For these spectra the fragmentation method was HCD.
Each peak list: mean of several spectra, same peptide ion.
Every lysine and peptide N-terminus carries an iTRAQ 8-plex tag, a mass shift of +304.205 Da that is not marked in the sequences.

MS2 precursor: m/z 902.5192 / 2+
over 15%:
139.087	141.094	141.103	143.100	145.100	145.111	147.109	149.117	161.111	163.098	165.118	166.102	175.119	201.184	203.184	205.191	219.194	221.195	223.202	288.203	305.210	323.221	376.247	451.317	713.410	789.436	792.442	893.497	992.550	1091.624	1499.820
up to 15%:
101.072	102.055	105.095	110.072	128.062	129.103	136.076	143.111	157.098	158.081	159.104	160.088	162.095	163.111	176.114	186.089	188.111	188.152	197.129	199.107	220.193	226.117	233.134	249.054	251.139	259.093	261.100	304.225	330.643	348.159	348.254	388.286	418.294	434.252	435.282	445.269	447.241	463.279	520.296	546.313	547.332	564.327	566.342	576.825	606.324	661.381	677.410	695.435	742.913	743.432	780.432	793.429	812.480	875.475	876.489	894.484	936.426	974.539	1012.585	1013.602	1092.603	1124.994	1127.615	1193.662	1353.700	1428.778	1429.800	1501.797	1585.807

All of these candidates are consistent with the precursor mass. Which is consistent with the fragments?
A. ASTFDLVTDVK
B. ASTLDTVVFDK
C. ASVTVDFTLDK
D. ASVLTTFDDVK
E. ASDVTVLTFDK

(B)

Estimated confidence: confident, 99%
Matched peaks: y1 = 451.32; b1 = 376.25; b5 = 792.44; tag ion = 305.21; b7 = 992.55; y3 = 713.41; b8 = 1091.62; y4 = 812.48; b7-H2O = 974.54; y2 = 566.34; b3 = 564.33; b10 = 1353.70; b3-H2O = 546.31; y6 = 1012.59; b6-H2O = 875.48; b2 = 463.28; b4 = 677.41; b2-H2O = 445.27; a1 = 348.25; y10 = 1428.78; y10 isotope = 1429.80; y6 isotope = 1013.60; a2 = 435.28; y7 = 1127.62; b6-H2O isotope = 876.49